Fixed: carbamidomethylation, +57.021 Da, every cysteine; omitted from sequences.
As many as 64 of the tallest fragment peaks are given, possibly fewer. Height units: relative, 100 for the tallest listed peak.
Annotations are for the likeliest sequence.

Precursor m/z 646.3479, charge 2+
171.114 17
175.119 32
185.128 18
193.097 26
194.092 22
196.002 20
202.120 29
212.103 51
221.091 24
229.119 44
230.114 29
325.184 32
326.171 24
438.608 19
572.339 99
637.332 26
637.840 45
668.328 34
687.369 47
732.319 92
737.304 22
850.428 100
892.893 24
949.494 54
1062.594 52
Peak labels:
* 572.339 = y6
* 687.369 = y7
* 850.428 = y8
* 949.494 = y9
* 1062.594 = y10
* 230.114 = b2
* 212.103 = b2-18
* 325.184 = b3-18
* 326.171 = b3-17
* 202.120 = a2
* 637.332 = p-18^2+
* 637.840 = p-17^2+
* 171.114 = int. GI
Proposed peptide: QTIVYDPTGGIK
Conf.: 90%
Theoretical neutral mass: 1290.6820 Da
Mass error: -0.6 ppm
Bonds covered: 5 of 11
Protein: CC-adding tRNA nucleotidyltransferase (aq_2158, O67911)
Protein's organism: Aquifex aeolicus
Residues whose order the peaks leave open: Q1-T2, P7-K12

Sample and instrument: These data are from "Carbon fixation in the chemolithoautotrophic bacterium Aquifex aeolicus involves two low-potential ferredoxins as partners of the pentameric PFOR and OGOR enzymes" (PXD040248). Taxonomy: Aquifex aeolicus. Sample details: strain: VF5; material: cells; medium: SME mineral medium with H2/CO2 and thiosulfate; time: late exponential phase; extract: soluble fraction. Protein digestion was performed with trypsin. MS2 spectra: HCD, acquired on Q Exactive.